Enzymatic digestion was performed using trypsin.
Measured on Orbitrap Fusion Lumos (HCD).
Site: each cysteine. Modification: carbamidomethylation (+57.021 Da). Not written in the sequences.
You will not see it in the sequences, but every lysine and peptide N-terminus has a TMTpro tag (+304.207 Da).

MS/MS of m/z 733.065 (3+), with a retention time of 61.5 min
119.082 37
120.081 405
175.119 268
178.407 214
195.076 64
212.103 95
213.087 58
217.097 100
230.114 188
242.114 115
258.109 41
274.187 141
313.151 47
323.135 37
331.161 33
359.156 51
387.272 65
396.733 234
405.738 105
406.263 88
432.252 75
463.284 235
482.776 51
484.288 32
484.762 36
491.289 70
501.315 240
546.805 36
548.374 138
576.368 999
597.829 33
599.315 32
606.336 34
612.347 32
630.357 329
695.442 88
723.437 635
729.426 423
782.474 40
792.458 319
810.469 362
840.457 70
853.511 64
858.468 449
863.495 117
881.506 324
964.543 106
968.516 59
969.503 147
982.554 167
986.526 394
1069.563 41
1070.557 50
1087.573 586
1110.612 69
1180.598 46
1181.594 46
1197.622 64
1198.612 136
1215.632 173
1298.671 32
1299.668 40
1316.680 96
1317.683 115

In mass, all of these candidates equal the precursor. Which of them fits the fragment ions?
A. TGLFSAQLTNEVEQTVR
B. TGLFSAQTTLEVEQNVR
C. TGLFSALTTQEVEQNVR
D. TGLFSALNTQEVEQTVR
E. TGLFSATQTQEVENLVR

Best fit: E
How many b and y ions match? 9 for A, 12 for B, 9 for C, 9 for D and 19 for E.

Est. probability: 99%
Peak assignments: y1 (175.12), y2 (274.19), y3 (387.27), y4 (501.32), y5 (630.36), y6 (729.43), y7 (858.47), y8 (986.53), y9 (1087.57), y10 (1215.63), y11 (1316.68), b1 (406.26), b2 (463.28), b3 (576.37), b4 (723.44), b5 (810.47), b6 (881.51), b7 (982.55), b8 (1110.61), y4-NH3 (484.29), y5-H2O (612.35), y7-H2O (840.46), y8-H2O (968.52), y8-NH3 (969.50), y8-H2O^2 (484.76), y9-H2O (1069.56), y9-NH3 (1070.56), y10-H2O (1197.62), y10-NH3 (1198.61), y10-H2O^2 (599.32), y11-H2O (1298.67), b5-H2O (792.46), b6-H2O (863.50), b7-H2O (964.54), a3 (548.37), a4 (695.44), a5 (782.47), a6 (853.51), internal TQ-H2O (212.10), internal TQ (230.11), internal QE (258.11), internal TQT-H2O (313.15), internal TQT (331.16), internal TQE (359.16), imm. F (120.08), y11-H2O M+1 (1299.67), y11 M+1 (1317.68)